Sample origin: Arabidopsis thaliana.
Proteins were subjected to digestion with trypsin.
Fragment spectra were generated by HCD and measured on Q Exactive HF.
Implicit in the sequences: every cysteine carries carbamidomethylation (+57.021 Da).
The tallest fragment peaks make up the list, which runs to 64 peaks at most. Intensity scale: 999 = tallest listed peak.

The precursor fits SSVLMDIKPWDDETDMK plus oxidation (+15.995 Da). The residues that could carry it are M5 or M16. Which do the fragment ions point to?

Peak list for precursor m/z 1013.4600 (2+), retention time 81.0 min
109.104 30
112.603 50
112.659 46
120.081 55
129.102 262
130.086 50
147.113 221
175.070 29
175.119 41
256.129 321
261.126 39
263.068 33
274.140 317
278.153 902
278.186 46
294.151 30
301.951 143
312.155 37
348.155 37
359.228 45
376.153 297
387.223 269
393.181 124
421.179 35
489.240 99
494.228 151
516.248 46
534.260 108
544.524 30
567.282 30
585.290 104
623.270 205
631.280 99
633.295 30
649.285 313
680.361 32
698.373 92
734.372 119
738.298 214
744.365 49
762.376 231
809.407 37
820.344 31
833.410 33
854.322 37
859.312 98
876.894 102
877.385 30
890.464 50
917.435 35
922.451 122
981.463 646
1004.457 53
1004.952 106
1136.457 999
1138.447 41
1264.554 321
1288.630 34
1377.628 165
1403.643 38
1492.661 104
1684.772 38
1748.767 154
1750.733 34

The peptide is SSVLM[Oxidation]DIKPWDDETDMK, with the modification on M5. The fragment evidence, y2 at 278.153, y9 at 1136.457 and y10 at 1264.554, agrees with M5 but not with M16.

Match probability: 99%
Fragment matches: 1136.457: y9, 278.153: y2, 981.463: prec-CH4SO++, 1264.554: y10, 256.129: b3-H2O, 274.140: b3, 649.285: b6, 376.153: y3-NH3, 387.223: b4, 129.102: y1-H2O, 762.376: b7, 147.113: y1, 738.298: y6, 623.270: y5, 1377.628: y11, 1748.767: b15, 494.228: y4, 393.181: y3, 734.372: a7, 534.260: b5, 1004.952: prec-NH3++, 585.290: b6-CH4SO, 1492.661: y12, 876.894: y14++, 631.280: b6-H2O, 489.240: internal LM[Oxidation]DI, 698.373: b7-CH4SO, 1004.457: prec-H2O++, 130.086: y1-NH3, 890.464: b8, 744.365: b7-H2O, 516.248: b5-H2O, 359.228: a4, 261.126: y2-NH3, 1403.643: b12, 1684.772: b15-CH4SO, 1288.630: b11, 263.068: internal M[Oxidation]D, 820.344: y13++, 175.070: b2